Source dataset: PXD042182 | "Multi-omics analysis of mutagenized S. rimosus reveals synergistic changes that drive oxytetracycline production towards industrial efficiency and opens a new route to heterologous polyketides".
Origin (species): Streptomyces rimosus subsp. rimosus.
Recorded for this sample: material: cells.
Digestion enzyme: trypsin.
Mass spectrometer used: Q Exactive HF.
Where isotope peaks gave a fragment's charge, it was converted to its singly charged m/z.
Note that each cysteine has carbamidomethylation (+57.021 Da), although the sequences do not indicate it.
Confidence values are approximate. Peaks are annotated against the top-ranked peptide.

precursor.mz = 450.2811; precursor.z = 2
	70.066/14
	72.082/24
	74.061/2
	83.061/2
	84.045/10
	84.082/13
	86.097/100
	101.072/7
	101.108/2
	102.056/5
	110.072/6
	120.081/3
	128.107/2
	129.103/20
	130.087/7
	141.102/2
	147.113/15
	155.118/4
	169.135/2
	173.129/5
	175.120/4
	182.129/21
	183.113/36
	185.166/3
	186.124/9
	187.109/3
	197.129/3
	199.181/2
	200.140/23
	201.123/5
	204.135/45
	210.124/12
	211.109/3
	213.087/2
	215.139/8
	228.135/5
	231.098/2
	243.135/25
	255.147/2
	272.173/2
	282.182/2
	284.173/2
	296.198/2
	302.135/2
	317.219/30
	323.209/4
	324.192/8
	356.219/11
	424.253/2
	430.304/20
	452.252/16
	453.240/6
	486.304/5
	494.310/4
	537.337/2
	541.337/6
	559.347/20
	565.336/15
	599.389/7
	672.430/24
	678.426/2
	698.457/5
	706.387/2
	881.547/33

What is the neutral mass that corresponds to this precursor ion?
Using (m/z − 1.00728) × 2, the mass is 898.548 Da.

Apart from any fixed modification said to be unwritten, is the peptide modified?
None to report.

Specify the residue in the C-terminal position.
K, lysine.

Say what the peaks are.
imm(V) at 72.082 | imm(E-H2O) at 84.045 | imm(K-NH3) at 84.082 | imm(L/I) at 86.097 | a1 at 101.072 | imm(K) at 101.108 | imm(E) at 102.056 | y1-H2O at 129.103 | y1-NH3 at 130.087 | y1 at 147.113 | y2-H2O at 186.124 | y2-NH3 at 187.109 | a2 at 200.140 | y2 at 204.135 | b2-H2O at 210.124 | b2-NH3 at 211.109 | internal LE-CO at 215.139 | b2 at 228.135 | internal LE at 243.135 | y3 at 317.219 | b3-H2O at 323.209 | b3-NH3 at 324.192 | internal LEI at 356.219 | y4 at 430.304 | b4-H2O at 452.252 | b4-NH3 at 453.240 | y5-H2O at 541.337 | y5 at 559.347 | b5-H2O at 565.336 | y6 at 672.430 | b6-H2O at 678.426

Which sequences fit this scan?
- QVLEILGK - confident

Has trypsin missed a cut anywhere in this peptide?
The peptide contains none.

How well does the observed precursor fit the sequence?
Calculated m/z 450.2817 implies an error of -1.2 ppm.

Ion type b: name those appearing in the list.
b2.

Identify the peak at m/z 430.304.
You are looking at y4 at m/z 430.304, which corresponds to the last 4 residues (ILGK), charge 1+.